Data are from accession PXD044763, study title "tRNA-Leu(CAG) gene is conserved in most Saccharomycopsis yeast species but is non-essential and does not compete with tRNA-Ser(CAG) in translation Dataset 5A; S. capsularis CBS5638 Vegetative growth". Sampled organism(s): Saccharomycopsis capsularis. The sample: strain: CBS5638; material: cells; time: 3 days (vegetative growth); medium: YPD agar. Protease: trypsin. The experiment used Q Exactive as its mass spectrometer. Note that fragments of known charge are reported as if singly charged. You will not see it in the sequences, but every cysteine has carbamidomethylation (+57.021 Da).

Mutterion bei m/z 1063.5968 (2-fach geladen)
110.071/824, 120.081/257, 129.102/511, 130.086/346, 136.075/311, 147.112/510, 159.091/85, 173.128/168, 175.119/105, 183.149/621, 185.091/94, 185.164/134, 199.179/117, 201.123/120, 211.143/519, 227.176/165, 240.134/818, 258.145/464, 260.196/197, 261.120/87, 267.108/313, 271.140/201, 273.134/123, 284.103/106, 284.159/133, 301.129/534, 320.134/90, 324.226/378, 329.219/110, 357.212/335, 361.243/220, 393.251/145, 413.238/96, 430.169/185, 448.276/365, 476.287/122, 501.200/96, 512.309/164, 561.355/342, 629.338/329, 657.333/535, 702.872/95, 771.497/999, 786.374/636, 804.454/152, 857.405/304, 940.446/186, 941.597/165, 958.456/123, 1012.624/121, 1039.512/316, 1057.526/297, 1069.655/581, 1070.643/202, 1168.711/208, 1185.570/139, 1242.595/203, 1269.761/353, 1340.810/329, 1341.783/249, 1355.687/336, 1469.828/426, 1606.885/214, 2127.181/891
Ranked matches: not identified